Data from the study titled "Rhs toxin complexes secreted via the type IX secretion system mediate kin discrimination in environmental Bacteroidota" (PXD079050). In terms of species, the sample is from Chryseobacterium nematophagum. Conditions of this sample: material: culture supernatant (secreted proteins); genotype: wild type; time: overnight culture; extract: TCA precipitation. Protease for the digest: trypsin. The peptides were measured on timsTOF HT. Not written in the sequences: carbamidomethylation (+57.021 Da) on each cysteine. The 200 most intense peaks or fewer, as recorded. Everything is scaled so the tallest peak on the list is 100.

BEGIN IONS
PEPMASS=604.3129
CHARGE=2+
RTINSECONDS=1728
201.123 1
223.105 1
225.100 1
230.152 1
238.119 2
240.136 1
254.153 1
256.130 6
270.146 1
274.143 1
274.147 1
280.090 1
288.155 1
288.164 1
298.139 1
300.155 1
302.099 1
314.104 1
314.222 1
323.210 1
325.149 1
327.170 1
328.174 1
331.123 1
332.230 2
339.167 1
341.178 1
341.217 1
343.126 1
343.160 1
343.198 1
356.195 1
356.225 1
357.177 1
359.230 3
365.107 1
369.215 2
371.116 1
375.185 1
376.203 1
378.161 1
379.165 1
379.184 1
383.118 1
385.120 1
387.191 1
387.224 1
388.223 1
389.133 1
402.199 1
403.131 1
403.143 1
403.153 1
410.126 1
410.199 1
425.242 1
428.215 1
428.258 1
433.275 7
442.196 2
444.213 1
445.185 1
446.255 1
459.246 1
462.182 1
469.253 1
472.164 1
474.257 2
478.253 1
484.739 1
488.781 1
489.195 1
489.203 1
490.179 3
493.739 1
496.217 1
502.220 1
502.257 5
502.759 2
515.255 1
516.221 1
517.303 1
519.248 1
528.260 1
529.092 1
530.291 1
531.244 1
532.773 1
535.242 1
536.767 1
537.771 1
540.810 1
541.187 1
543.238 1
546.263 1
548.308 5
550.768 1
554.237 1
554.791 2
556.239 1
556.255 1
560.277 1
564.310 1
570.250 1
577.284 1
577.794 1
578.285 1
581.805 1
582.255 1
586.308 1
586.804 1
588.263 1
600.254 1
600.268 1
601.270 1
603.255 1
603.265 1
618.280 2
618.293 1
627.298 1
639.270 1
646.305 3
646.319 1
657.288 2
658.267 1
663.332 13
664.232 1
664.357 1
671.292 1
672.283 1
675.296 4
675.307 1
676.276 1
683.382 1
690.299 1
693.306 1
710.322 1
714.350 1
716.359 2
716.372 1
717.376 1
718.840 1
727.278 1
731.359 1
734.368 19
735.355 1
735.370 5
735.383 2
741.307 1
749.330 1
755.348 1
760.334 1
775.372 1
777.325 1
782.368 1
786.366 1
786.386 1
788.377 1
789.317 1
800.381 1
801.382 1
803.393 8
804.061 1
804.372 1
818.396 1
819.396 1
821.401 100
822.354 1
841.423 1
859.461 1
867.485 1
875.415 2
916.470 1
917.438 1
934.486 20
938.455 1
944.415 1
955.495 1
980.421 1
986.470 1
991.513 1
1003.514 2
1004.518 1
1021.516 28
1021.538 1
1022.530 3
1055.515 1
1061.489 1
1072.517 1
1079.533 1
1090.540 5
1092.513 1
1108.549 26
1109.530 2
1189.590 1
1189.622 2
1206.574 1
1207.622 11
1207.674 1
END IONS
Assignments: [(821.401, "y7"), (934.486, "y8 +I"), (1021.516, "y9 +S"), (1108.549, "y10 +S"), (387.224, "b4"), (803.393, "y7-H2O"), (804.372, "y7-NH3"), (402.199, "y7-H2O²⁺"), (916.470, "y8-H2O"), (1003.514, "y9-H2O"), (502.257, "y9-H2O²⁺"), (1090.540, "y10-H2O"), (546.263, "y10-NH3²⁺"), (256.130, "b3-H2O"), (369.215, "b4-H2O"), (359.230, "a4"), (1207.622, "parent"), (201.123, "SI internal"), (270.146, "SSI-H2O internal"), (288.155, "SSI internal"), (502.759, "y9-H2O²⁺+i"), (1004.518, "y9-H2O+i")]
Rank 1: VSSIRSVGSCR (moderate); alternatively VSSISRVGSCR (very weak)
Observed mass: 1206.611 Da